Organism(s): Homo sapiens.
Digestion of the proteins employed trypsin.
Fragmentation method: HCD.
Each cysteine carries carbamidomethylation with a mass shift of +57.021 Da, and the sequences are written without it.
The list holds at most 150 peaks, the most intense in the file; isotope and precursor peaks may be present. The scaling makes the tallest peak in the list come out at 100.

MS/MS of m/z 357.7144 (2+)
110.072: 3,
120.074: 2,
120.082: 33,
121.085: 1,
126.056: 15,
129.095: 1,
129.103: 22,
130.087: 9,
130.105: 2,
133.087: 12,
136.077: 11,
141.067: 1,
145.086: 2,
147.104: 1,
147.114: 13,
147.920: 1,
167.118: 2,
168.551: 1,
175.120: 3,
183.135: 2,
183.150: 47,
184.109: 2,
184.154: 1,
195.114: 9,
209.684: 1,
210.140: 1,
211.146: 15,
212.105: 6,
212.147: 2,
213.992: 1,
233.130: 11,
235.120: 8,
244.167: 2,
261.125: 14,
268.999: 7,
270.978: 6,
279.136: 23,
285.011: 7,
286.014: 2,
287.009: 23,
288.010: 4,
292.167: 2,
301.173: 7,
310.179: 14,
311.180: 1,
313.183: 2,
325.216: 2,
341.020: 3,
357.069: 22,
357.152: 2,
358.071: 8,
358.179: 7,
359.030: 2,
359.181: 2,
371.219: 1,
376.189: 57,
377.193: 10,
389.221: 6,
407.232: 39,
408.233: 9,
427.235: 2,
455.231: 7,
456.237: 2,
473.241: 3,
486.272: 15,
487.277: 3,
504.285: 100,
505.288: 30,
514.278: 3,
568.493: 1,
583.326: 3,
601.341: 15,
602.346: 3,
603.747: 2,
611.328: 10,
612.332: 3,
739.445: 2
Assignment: LPPPYK
Assignment confidence: 99%
Could also be: none
Modifications: none; Monoisotopic mass: 713.4112 Da; Protein: InaD-like protein (PATJ, Q8NI35); Order not shown by the fragments: none
Peak assignments:
m/z 147.114: y1 +K
m/z 310.179: y2 +Y
m/z 407.232: y3 +P
m/z 504.285: y4 +P
m/z 601.341: y5 +P
m/z 301.173: y5^2
m/z 211.146: b2 +LP
m/z 129.103: y1-H2O
m/z 130.087: y1-NH3
m/z 292.167: y2-H2O
m/z 389.221: y3-H2O
m/z 486.272: y4-H2O
m/z 183.150: a2
m/z 167.118: int. PP-CO
m/z 195.114: int. PP
m/z 233.130: int. PY-CO
m/z 261.125: int. PY
m/z 358.179: int. PPY
m/z 455.231: int. PPPY
m/z 136.077: Imm-Y
m/z 130.105: y1-H2O+i
m/z 184.154: a2+i
m/z 212.147: b2+i
m/z 311.180: y2+i
m/z 359.181: int. PPY+i
m/z 408.233: y3+i
m/z 456.237: int. PPPY+i
m/z 487.277: y4-H2O+i
m/z 505.288: y4+i
m/z 602.346: y5+i